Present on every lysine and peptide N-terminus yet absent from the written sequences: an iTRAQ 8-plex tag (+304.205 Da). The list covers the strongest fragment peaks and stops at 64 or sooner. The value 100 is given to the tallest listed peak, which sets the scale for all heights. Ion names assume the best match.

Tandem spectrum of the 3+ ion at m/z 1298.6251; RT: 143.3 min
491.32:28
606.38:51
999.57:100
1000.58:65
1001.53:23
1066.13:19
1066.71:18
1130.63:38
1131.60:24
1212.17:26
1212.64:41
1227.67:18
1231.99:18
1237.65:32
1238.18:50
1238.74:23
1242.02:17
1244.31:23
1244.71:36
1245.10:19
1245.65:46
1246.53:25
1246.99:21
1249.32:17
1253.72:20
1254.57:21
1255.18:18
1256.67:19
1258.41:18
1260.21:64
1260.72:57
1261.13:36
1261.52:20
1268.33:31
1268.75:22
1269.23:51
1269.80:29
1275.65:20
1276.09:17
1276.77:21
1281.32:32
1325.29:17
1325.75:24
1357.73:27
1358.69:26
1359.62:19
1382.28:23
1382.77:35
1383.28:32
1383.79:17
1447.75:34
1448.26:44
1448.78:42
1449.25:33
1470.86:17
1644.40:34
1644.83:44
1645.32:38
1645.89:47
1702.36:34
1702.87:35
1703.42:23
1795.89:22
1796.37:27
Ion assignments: 999.57 y8, 1130.63 y9 +M, 1244.71 y10 +N, 1357.73 y11 +L, 1470.86 y12 +I, 1644.83 y24^2, 1702.36 y25^2 +N(deam), 491.32 b2 +AD, 606.38 b3 +N(deam), 1066.71 b13^2, 1212.64 b15^2 +YE, 1269.23 b16^2 +I, 1325.75 b17^2 +L, 1382.77 b18^2 +N, 1448.26 b19^2 +M, 1796.37 b25^2, 1227.67 y10-NH3, 1260.21 b16-H2O^2, 1000.58 y8+i, 1131.60 y9+i, 1358.69 y11+i
ID: ADN(deam)NFNKEQQN(deam)AFYEILNMPNLNEEQR
Confidence: very low
Next best: ADN(deam)NFNKEQ(deam)QNAFYEILNMPNLNEEQR, very low; ADN(deam)NFNKEQQ(deam)NAFYEILNMPNLNEEQR, very low; ADN(deam)NFN(deam)KEQQNAFYEILNMPNLNEEQR, very low
Same sequence; the site is what is uncertain.
Neutral mass: 3892.853 Da

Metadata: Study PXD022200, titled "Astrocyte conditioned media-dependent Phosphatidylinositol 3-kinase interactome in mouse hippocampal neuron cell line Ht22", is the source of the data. The sample under study is from Mus musculus. Sample details: strain: Ht22; material: cells; extract: PI3K p85 immunoprecipitate; mixed channels: astrocyte conditioned media x3, cell-free media x3, blocking-peptide negative control. Digested with trypsin. Instrument: Orbitrap Fusion (fragmentation by CID). Low-resolution MS/MS; allow 0.5 m/z on fragment masses.